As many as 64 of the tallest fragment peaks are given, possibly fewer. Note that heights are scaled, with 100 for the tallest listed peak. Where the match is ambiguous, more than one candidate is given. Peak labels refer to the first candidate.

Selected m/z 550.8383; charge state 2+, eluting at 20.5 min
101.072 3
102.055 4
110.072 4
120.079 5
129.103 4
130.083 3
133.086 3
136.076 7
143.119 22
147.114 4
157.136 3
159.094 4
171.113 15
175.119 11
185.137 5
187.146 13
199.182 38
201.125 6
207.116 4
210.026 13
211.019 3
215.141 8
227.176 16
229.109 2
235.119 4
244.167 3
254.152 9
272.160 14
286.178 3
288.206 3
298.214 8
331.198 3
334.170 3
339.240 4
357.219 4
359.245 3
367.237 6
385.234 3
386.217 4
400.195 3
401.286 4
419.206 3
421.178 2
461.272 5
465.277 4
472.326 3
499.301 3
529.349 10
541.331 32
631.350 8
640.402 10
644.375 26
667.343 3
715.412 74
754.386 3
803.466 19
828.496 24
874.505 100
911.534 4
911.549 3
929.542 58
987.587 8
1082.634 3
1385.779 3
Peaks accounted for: 147.11 [y1], 244.17 [y2], 331.20 [y3], 541.33 [y5], 640.40 [y6], 803.47 [y7], 874.51 [y8], 987.59 [y9], 227.18 [b2], 298.21 [b3], 461.27 [b4], 129.10 [y1-H2O], 199.18 [a2], 136.08 [Y immonium]
Sequences that fit:
#1 IIAYVPLSPK	near certain
Backbone bonds with an ion: 8 of 9
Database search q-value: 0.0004
Protein match: Malonate-semialdehyde dehydrogenase 1 (iolA1, Q6HJ19)
Position in protein: 36-45
Species: Bacillus thuringiensis
Neutral mass: 1099.662 Da
Residues the ladder does not order: P6-L7

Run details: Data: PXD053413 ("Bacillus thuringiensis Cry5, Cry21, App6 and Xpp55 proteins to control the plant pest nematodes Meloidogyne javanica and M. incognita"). The sample analysed here came from Bacillus thuringiensis. The protein sample was treated with trypsin for digestion. Instrument used: TripleTOF 6600.